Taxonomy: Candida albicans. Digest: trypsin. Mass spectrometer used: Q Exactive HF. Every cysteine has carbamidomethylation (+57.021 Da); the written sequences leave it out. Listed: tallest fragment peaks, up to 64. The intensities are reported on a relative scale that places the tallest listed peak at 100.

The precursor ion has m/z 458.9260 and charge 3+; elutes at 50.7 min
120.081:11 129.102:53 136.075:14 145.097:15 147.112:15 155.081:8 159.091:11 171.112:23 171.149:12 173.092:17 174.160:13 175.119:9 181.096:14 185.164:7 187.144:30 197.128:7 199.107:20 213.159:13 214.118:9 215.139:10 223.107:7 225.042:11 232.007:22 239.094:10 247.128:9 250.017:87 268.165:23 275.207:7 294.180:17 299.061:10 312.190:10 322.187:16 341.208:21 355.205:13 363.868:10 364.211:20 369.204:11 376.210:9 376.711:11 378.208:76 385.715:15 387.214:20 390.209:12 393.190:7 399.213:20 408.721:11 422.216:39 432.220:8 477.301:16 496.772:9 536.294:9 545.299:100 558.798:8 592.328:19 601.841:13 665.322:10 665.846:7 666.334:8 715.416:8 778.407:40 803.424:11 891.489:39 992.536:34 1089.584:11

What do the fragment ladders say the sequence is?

With a charge of 3+, the precursor at m/z 458.9260 amounts to 1373.756 Da as a neutral molecule.

Beginning at water plus a proton (19.018), read the y ions from the C-terminus:
y1 147.112: +128.094 = K
y2 275.207: +128.095 = K
y4 477.301: +202.094 = a gap, perhaps A + M, or T + T
y5 592.328: +115.027 = D
y6 778.407: +186.079 = W
y7 891.489: +113.082 = L/I
y8 992.536: +101.047 = T
y9 1089.584: +97.048 = P
Final y -> MH+: 285.18 = a gap, not read here

These singly charged ions give only part of the sequence: [285.18 Da]PTLWD[202.094 Da]KK. Each L may be isoleucine.

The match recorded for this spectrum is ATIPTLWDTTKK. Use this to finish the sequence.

- ATI: calculated 285.169, observed 285.18
- TT: calculated 202.095, observed 202.094
Its calculated mass is 1373.755 Da, and the precursor gives 1373.756.

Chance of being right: 99%
Fragment matches: y1-H2O (129.102); a2 (145.097); y1 (147.112); b2-H2O (155.081); Imm-W (159.091); b2 (173.092); b3-H2O (268.165); y2 (275.207); internal TIP-H2O (294.180); internal TIP (312.190); y9+++ (363.868); y4 (477.301); y8++ (496.772); y9-H2O++ (536.294); y9++ (545.299); y5 (592.328); y10++ (601.841); y6 (778.407); y7 (891.489); y8 (992.536); y9 (1089.584)